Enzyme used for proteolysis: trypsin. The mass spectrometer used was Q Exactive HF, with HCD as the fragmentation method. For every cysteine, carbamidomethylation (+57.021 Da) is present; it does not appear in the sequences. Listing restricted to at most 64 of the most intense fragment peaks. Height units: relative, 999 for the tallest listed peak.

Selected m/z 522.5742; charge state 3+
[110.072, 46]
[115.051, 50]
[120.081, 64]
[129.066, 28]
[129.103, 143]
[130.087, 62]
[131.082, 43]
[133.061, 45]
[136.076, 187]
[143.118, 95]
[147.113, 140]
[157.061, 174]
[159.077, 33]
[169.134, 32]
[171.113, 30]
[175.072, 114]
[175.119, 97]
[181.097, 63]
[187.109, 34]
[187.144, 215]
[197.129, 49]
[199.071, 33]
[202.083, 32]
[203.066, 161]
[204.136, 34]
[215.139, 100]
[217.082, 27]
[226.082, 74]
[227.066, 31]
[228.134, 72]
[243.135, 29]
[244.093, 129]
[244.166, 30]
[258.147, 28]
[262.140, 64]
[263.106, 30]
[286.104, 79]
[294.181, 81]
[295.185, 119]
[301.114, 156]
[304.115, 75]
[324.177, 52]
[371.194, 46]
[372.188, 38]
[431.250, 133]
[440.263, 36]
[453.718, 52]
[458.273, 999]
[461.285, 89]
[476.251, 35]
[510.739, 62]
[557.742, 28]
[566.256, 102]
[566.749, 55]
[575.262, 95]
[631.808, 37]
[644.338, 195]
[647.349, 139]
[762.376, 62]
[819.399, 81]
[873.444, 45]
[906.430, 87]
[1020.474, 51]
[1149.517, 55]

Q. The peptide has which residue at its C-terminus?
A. Lysine, i.e. K.

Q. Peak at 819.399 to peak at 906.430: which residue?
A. That is a gap of 87.031, so it matches serine (S) (residue mass 87.032).

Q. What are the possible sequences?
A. SDTIENSGDGETRGK
Match probability: 99%
Alternatives: none in contention

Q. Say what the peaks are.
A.
- b(2), 203.066
- y(1)-H2O, 129.103
- y(1), 147.113
- y(6), 647.349
- a(2), 175.072
- y(11)-H2O 2+, 566.256
- y(11) 2+, 575.262
- y(4), 461.285
- y(9), 906.430
- y(8), 819.399
- b(3)-H2O, 286.104
- b(3), 304.115
- y(7), 762.376
- y(10) 2+, 510.739
- y(1)-NH3, 130.087
- y(11), 1149.517
- y(11)-NH3 2+, 566.749
- y(6) 2+, 324.177
- y(9) 2+, 453.718
- y(10), 1020.474
- y(12) 2+, 631.808
- y(2), 204.136
- y(2)-NH3, 187.109

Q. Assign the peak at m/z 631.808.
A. That's y(12) 2+ at m/z 631.808, in other words the last 12 residues (IENSGDGETRGK), charge 2+.